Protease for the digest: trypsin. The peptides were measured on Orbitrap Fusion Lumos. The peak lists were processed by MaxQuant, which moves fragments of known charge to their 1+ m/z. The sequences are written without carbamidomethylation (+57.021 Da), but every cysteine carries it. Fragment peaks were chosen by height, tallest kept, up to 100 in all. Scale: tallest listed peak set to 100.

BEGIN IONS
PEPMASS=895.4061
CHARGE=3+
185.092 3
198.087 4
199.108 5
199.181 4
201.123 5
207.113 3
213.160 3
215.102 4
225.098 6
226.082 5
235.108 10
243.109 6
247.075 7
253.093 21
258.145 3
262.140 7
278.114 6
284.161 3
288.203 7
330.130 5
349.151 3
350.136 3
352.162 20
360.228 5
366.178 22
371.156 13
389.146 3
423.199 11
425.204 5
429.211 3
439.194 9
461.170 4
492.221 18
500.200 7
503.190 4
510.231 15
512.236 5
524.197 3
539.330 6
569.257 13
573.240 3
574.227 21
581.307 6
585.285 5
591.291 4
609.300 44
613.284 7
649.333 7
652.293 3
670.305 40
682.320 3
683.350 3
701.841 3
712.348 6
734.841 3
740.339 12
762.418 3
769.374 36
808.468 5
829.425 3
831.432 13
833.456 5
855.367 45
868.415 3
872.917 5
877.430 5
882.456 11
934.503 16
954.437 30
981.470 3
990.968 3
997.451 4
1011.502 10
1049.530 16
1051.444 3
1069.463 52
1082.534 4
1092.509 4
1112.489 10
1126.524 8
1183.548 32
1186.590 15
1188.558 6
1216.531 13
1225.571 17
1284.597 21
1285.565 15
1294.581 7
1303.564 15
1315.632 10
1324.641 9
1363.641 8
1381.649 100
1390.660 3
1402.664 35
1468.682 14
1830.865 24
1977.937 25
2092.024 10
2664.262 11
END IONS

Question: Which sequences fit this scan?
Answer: DHVSAVMDVDFSPTGDEIVTGSYDK, 99%

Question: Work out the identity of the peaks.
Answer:
  262.140 y2
  425.204 y3
  512.236 y4
  569.257 y5
  670.305 y6
  769.374 y7
  882.456 y8
  1011.502 y9
  1126.524 y10
  1183.548 y11
  1284.597 y12
  1381.649 y13
  1468.682 y14
  734.841 y14++
  253.093 b2
  352.162 b3
  439.194 b4
  510.231 b5
  609.300 b6
  740.339 b7
  855.367 b8
  954.437 b9
  1069.463 b10
  1216.531 b11
  1303.564 b12
  1363.641 y13-H2O
  682.320 y13-H2O++
  492.221 b5-H2O
  591.291 b6-H2O
  1051.444 b10-H2O
  225.098 a2
  581.307 a6
  712.348 a7
  185.092 int. SP
  199.108 int. PT
  201.123 int. VT
  207.113 int. FS-CO
  213.160 int. IV
  215.102 int. DV
  235.108 int. FS
  247.075 int. MD
  258.145 int. VSA
  330.130 int. DVD
  350.136 int. DFS
  371.156 int. PTGD
  461.170 int. MDVD
  500.200 int. PTGDE
  613.284 int. PTGDEI

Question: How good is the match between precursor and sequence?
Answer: The calculated value is m/z 895.4059, and the resulting error is +0.2 ppm.